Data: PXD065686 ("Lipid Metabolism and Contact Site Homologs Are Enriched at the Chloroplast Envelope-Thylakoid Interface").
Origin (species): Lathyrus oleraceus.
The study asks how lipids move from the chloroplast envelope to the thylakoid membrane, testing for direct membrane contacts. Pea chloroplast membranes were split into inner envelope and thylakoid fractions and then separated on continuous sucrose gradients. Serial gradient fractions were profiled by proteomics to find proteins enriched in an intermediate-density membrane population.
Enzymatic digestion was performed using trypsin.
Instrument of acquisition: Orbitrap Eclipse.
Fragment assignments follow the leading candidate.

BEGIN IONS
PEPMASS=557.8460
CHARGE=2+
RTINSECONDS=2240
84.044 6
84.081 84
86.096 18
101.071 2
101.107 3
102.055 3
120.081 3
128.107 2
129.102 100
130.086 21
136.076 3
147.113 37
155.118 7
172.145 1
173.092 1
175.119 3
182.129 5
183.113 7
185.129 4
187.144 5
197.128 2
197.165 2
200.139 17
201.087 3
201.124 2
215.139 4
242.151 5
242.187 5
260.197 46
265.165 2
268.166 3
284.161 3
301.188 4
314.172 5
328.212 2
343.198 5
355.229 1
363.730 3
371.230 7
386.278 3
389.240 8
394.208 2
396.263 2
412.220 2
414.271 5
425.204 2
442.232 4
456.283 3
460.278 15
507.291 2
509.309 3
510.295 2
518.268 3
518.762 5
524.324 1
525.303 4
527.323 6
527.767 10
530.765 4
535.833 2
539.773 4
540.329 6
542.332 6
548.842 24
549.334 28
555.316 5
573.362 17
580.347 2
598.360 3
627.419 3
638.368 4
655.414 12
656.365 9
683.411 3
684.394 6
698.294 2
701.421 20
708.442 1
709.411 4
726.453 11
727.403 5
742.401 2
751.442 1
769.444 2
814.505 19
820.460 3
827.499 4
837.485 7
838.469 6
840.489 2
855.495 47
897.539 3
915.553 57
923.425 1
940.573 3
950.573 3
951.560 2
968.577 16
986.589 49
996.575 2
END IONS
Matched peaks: 147.113 = y_1 +K, 260.197 = y_2 +I, 389.240 = y_3 +E, 460.278 = y_4 +A, 573.362 = y_5 +L, 701.421 = y_6 +Q, 814.505 = y_7 +L, 915.553 = y_8 +T, 986.589 = y_9 +A, 200.139 = b_2 +KA, 301.188 = b_3 +T, 414.271 = b_4 +L, 542.332 = b_5 +Q, 655.414 = b_6 +L, 328.212 = b_6^2, 726.453 = b_7 +A, 363.730 = b_7^2, 855.495 = b_8 +E, 968.577 = b_9 +I, 129.102 = y_1-18, 130.086 = y_1-17, 242.187 = y_2-18, 371.230 = y_3-18, 683.411 = y_6-18, 684.394 = y_6-17, 897.539 = y_8-18, 182.129 = b_2-18, 183.113 = b_2-17, 284.161 = b_3-17, 396.263 = b_4-18, 524.324 = b_5-18, 525.303 = b_5-17, 708.442 = b_7-18, 837.485 = b_8-18, 838.469 = b_8-17, 950.573 = b_9-18, 951.560 = b_9-17, 101.107 = a_1, 172.145 = a_2, 386.278 = a_4, 627.419 = a_6, 827.499 = a_8, 548.842 = precursor-18^2, 549.334 = precursor-17^2, 173.092 = int(AT), 185.129 = int(LA), 187.144 = int(TL-28), 197.128 = int(TL-18), 201.087 = int(AE), 215.139 = int(TL), 242.151 = int(LQ), 314.172 = int(LAE), 343.198 = int(TLQ), 442.232 = int(QLAE), 456.283 = int(TLQL), 84.044 = immonium E-18, 84.081 = immonium K-17, 86.096 = immonium L/I, 101.071 = immonium Q, 102.055 = immonium E
First choice: KATLQLAEIK
Probability correct: 0.99
Mods: none
Formula: C50H91N13O15
Calculated mass: 1113.6758 Da
Neutral mass: 1113.677 Da
Residues the ladder does not order: none